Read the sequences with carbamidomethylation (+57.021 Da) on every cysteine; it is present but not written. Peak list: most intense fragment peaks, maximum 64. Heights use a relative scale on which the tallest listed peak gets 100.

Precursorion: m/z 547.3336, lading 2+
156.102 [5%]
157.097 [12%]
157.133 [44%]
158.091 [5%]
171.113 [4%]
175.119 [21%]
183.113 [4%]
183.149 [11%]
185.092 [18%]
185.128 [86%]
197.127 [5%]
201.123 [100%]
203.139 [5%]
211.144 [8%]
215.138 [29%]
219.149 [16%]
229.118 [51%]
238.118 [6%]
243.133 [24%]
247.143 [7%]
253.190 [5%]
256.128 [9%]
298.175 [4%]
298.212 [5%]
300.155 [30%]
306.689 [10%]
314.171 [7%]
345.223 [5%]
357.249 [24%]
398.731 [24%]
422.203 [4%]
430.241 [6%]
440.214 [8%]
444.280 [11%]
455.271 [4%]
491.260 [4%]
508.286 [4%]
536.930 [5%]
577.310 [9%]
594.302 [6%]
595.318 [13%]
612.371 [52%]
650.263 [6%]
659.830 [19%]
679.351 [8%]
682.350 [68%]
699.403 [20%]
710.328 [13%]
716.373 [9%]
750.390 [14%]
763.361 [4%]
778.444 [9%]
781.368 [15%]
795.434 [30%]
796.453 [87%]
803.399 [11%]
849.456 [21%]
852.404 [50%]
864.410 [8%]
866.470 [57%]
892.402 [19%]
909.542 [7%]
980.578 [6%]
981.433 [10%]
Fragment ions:
a2 157.133
b2 185.128
int. SPA-H2O 238.118
int. SPA 256.128
y6-NH3 2+ 298.175
b3 298.212
y6 2+ 306.689
y3 357.249
y8 2+ 398.731
int. PSPAS 440.214
y4 444.280
y9 2+ 455.271
y6 612.371
y7 699.403
y8-H2O 778.444
y8 796.453
y9 909.542
y10 980.578
Call: IALPSPASPLK
Certainty: 99%
Alternatives: none found
Molecular formula: C51H88N12O14; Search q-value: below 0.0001; Organism: Ruegeria pomeroyi; Precursor neutral mass: 1092.653 Da
Probably co-isolated: DIAISSYGIR/2 at m/z 547.80, with y1 175.119, b2 229.118, b3 300.155, y3 345.223, y4 508.286, y5 595.318, y6 682.350, y7 795.434, y8 866.470

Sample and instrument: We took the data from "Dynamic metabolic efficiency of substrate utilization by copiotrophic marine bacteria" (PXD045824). The study's record names Alteromonas macleodii and Ruegeria pomeroyi DSS-3. The sample: strain: DSS-3; material: cells; medium: acetate. Proteolysis: trypsin. The instrument was Orbitrap Fusion.